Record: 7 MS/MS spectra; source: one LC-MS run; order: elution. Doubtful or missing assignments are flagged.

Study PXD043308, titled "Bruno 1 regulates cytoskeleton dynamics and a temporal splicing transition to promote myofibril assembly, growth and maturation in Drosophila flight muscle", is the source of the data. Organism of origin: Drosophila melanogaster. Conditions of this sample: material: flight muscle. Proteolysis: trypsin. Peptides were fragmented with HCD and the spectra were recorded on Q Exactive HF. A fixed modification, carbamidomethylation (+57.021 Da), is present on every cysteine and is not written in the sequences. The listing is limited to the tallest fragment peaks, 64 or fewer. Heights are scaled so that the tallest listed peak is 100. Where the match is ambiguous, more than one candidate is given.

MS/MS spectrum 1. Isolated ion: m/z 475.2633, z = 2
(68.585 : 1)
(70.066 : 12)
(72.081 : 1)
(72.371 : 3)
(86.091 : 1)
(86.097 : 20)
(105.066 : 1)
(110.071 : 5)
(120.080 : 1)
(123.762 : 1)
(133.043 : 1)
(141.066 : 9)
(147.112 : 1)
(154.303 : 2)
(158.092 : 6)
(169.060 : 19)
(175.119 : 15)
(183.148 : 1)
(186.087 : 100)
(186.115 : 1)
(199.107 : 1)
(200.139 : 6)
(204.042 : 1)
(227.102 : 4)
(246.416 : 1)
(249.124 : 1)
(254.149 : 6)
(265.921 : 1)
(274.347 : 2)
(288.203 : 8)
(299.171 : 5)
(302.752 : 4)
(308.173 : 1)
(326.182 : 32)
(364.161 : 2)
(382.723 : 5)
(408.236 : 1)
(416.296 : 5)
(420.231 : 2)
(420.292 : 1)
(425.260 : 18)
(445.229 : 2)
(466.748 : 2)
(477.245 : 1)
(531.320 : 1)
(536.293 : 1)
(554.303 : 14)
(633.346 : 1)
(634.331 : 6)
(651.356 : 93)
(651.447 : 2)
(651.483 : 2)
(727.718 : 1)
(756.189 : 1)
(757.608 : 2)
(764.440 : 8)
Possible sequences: none found
Observed mass: 948.512 Da

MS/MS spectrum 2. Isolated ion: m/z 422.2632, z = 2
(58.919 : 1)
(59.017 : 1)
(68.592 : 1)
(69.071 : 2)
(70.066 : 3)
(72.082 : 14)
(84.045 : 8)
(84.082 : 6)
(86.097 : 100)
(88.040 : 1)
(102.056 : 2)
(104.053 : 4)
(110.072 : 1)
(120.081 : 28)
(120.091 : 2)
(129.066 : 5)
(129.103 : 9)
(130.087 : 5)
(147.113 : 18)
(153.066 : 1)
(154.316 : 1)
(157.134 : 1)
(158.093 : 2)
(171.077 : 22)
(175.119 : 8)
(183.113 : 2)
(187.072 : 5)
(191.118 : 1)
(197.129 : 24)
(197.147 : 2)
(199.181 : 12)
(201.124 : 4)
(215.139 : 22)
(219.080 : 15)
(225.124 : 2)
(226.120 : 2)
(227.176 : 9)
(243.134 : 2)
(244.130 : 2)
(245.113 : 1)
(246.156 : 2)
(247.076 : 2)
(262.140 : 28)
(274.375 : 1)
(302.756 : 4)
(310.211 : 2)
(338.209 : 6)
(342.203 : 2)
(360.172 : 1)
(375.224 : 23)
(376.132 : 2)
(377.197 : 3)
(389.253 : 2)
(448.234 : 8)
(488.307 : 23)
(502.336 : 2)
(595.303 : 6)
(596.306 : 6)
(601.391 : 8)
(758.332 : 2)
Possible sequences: {"EIILLDK": "90%"}
Modifications: none | Error: +0.6 ppm | Backbone bonds with an ion: 5 of 6 | Observed mass: 842.512 Da | Order taken from the database: E1-I2
Peak labels: immonium L/I 86.097; y2 262.140; y4 488.307; y3 375.224; a2 215.139; y1 147.113; internal-II-CO 199.181; internal-II 227.176; y1-H2O 129.103; y5 601.391; immonium E-H2O 84.045; immonium K-NH3 84.082; b3-H2O 338.209; y1-NH3 130.087; internal-LLD 342.203; a1 102.056; b2-H2O 225.124; y2-H2O 244.130; b2 243.134; y2-NH3 245.113; immonium D 88.040

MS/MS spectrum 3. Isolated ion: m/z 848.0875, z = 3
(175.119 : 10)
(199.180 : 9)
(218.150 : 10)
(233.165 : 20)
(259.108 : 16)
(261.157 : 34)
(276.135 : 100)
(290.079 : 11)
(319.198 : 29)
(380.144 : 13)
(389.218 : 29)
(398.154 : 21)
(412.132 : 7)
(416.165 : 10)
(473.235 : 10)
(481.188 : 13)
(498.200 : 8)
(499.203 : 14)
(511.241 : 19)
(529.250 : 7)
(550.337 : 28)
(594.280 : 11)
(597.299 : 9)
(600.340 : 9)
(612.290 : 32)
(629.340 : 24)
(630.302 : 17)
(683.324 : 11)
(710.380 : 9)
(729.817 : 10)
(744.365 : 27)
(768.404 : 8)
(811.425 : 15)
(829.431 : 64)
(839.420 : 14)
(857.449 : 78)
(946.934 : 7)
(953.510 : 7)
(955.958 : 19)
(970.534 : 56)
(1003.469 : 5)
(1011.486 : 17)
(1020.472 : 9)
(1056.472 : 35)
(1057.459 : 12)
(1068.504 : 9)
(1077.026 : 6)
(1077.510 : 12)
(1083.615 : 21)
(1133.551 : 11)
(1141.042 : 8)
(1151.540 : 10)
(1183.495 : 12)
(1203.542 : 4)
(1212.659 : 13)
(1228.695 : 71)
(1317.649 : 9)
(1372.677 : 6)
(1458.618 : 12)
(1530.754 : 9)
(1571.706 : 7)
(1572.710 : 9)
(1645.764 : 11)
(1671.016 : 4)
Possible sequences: no confident match
Observed mass: 2541.241 Da
Several fragments fit a peptide of similar m/z: FQIIEHQDGTCELIIDRPDNK (3+, m/z 847.75): y2 261.157; b2 276.135; b3 389.218; y4 473.235; y5 629.340; y6 744.365; b6 768.404; y7 857.449; y8 970.534; b8 1011.486; b9 1068.504; y9 1083.615; y10 1212.659; y13 1530.754; b13 1571.706

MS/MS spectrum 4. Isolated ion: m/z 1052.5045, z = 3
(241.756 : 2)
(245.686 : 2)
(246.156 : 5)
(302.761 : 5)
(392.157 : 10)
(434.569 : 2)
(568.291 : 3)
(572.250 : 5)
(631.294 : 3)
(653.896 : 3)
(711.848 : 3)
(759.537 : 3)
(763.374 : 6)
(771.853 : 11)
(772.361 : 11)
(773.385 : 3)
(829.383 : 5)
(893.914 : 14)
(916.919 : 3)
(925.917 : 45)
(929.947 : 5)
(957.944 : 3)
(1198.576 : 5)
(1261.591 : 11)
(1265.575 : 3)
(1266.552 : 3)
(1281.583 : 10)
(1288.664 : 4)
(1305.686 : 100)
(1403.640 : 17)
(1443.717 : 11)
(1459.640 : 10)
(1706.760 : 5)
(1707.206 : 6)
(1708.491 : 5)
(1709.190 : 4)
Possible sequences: no peptide assigned
Observed mass: 3154.492 Da

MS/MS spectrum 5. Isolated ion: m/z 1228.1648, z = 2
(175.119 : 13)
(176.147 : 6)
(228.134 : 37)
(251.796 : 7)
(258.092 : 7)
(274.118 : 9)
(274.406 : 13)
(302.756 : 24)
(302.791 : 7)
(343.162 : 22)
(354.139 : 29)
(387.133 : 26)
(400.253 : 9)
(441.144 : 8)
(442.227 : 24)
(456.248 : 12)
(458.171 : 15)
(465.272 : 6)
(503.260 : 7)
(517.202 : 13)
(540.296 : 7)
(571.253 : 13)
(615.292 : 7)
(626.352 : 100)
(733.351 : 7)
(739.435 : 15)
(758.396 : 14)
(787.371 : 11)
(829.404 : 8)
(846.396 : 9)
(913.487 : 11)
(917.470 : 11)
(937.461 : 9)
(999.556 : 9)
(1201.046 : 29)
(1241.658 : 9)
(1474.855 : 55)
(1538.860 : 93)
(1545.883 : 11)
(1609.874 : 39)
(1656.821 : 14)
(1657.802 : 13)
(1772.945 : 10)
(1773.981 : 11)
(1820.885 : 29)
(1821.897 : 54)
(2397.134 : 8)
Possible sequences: {"INLDVQYAPTVEILM[Oxidation]IPEGPVK": "90%"}
Modifications: oxidation on M15 | Error: +2.9 ppm | Backbone bonds with an ion: 10 of 21 | Observed mass: 2454.315 Da | Order taken from the database: I1-N2, L3-D4, V5-Q6, P9-V11, E12-I13, L14-M15, P17-E18, G19-K22
Peak labels: y6 626.352; y14 1538.860; y14-CH4SO 1474.855; y15 1609.874; b2 228.134; internal-NLDV 442.227; internal-NLD 343.162; y7 739.435; b4 456.248; b8 917.470; y15-CH4SO 1545.883; y16 1772.945; y11 1241.658; y4 400.253; y9 999.556; b7-NH3 829.404

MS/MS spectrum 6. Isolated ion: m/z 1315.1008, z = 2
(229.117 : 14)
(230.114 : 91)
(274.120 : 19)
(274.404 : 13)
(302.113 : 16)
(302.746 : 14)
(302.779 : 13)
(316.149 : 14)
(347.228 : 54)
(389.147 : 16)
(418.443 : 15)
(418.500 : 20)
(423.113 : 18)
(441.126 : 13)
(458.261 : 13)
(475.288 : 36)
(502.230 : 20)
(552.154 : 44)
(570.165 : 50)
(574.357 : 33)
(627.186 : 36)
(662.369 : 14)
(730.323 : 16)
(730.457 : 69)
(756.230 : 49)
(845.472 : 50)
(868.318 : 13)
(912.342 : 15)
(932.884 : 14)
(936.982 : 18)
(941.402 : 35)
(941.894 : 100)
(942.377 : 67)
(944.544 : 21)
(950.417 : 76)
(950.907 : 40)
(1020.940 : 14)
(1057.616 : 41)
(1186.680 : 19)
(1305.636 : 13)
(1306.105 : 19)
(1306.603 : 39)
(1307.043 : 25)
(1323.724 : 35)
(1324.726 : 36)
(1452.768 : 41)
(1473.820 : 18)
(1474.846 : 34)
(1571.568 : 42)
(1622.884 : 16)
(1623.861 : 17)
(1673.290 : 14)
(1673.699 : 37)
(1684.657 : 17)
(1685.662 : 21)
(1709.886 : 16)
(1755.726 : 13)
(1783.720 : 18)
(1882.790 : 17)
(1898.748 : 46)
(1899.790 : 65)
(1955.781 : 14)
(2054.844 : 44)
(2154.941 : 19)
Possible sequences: no confident match
Observed mass: 2628.187 Da

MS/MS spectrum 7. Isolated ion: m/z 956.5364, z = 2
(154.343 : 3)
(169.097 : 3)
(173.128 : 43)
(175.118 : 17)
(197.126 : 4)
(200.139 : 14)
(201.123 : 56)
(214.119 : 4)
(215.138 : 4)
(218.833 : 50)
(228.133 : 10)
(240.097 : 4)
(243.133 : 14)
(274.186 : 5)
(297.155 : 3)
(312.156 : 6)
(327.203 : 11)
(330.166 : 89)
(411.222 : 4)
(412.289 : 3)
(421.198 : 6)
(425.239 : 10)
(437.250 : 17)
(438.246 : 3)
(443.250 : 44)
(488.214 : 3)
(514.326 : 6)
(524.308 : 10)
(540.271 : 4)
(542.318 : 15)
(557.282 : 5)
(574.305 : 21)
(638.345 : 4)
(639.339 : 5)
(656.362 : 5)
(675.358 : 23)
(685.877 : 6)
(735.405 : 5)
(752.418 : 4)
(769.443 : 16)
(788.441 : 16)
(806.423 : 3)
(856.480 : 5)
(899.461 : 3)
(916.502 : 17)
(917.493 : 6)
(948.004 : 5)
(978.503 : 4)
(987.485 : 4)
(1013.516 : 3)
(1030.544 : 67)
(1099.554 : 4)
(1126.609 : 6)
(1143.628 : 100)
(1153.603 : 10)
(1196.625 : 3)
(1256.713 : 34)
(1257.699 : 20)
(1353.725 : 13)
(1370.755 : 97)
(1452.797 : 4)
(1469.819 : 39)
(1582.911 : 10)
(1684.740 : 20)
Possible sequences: no peptide assigned
Observed mass: 1911.058 Da